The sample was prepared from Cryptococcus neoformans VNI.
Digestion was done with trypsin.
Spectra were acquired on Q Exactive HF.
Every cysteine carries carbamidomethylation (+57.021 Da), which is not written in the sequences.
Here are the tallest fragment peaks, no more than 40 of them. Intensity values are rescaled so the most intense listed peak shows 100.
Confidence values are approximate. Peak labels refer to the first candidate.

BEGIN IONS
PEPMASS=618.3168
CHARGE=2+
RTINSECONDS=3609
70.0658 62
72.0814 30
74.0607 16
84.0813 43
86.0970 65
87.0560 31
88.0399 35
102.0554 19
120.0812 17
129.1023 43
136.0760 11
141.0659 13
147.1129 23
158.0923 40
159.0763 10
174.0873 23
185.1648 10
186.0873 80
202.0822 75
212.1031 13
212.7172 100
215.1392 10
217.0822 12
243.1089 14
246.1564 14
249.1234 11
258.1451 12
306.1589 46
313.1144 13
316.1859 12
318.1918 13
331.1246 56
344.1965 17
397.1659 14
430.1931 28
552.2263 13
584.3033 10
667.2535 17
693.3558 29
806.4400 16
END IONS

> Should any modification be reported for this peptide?
No modification to report.

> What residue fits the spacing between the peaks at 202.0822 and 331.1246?
The gap amounts to 129.0424; the matching residue is glutamate (E) at residue mass 129.0426.

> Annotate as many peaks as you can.
- y1 +K, 147.1129
- y6, 693.3558
- y7 +L, 806.4400
- b2 +NS, 202.0822
- b3 +E, 331.1246
- b4 +V, 430.1931
- y1-18, 129.1023
- b3-18, 313.1144
- a1, 87.0560
- a2, 174.0873
- imm V, 72.0814
- imm T, 74.0607
- imm K-17, 84.0813
- imm L/I, 86.0970
- imm E, 102.0554

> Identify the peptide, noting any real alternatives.
NSEVLGTTWTK (very strong)

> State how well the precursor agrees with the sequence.
Against the calculated m/z of 618.3170, the error is -0.3 ppm.